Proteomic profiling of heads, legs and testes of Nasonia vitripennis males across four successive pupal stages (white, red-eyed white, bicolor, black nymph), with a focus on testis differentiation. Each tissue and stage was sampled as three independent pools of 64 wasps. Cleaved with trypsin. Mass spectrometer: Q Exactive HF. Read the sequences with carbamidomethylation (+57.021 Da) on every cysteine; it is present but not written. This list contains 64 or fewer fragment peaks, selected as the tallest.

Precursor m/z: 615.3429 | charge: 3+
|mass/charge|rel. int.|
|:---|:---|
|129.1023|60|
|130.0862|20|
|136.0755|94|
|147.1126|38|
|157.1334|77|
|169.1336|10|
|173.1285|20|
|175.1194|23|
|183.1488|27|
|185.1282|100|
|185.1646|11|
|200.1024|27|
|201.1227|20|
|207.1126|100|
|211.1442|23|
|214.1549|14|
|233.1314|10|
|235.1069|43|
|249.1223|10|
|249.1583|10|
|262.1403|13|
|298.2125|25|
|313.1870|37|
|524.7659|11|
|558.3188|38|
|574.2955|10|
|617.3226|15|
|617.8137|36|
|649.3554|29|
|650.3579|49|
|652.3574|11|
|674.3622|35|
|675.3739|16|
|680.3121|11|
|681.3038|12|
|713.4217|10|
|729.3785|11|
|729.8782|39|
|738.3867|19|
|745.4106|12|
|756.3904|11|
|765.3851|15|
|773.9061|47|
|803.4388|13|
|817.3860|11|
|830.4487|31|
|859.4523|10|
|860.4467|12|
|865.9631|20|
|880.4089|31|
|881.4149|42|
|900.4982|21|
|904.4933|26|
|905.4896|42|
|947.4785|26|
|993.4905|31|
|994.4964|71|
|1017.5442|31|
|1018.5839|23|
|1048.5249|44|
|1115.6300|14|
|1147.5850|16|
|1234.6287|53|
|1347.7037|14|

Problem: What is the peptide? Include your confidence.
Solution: LALAQISVTSDKGANIDK (confident)

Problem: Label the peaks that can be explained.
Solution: 129.1023 y1-H2O, 130.0862 y1-NH3, 147.1126 y1, 157.1334 a2, 173.1285 int(IS-CO), 185.1282 b2, 200.1024 int(AQ), 201.1227 int(IS), 262.1403 y2, 298.2125 b3, 313.1870 int(LAQ), 524.7659 y10++, 574.2955 y11++, 617.3226 y6, 617.8137 y12++, 674.3622 y13++, 729.3785 y14-H2O++, 729.8782 y14-NH3++, 738.3867 y14++, 745.4106 y7, 765.3851 y15-NH3++, 773.9061 y15++, 830.4487 y16++, 860.4467 y8, 865.9631 y17++, 947.4785 y9, 1048.5249 y10, 1147.5850 y11, 1234.6287 y12, 1347.7037 y13

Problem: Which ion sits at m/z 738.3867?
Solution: m/z 738.3867 = y14++; the last 14 residues (QISVTSDKGANIDK), charge 2+.

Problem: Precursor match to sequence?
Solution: From the calculated m/z, 615.3423, an error of +1.0 ppm follows.